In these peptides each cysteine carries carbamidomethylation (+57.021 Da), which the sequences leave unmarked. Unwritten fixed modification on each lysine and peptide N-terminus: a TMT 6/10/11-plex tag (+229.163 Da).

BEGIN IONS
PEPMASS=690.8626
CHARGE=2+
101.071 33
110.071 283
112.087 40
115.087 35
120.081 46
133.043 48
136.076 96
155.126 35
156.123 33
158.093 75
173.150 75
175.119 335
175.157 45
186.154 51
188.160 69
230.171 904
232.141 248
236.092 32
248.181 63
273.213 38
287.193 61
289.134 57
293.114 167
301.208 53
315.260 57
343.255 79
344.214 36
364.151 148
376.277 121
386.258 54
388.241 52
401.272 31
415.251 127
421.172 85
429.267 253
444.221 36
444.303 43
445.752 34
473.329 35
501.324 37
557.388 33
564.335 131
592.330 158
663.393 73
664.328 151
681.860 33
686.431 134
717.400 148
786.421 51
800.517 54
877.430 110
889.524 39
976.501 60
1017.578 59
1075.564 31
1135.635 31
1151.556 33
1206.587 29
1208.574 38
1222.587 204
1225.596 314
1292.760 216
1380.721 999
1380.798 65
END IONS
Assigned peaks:
| m/z | ion |
|---|---|
| 175.119 | y(1) |
| 664.328 | y(5) |
| 287.193 | b(1) |
| 388.241 | b(2) |
| 501.324 | b(3) |
| 717.400 | b(5) |
| 877.430 | b(6) |
| 976.501 | b(7) |
| 1075.564 | b(8) |
| 158.093 | y(1)-NH3 |
| 289.134 | y(2)-NH3 |
| 473.329 | a(3) |
| 681.860 | parent-H2O++ |
| 1380.721 | parent |
| 112.087 | R-NH3 immonium |
| 133.043 | C(cam) immonium |
| 230.171 | intact tag |
ID: GTLTDCVVMR - confident, 99%
Modifications: only the fixed ones
Molecular formula: C54[13C]4H102N15[15N]O18S2
Monoisotopic mass: 1379.7104 Da
Backbone bonds with an ion: 8 of 9

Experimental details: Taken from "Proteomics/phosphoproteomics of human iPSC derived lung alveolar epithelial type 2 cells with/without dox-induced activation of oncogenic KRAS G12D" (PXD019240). Source organism: Homo sapiens. Sample conditions: strain: iPSC line with NKX2-1 GFP and SFTPC tdTomato reporters; material: iPSC-derived alveolar epithelial type 2 cells; genotype: doxycycline-inducible KRAS G12D in AAVS1; extract: whole proteome; tmt mix: doxycycline vs vehicle. Peptides were produced with trypsin as the protease. Acquisition was done on Q Exactive HF-X. Processing: isotope clusters collapsed and converted to charge 1; other peaks left as measured.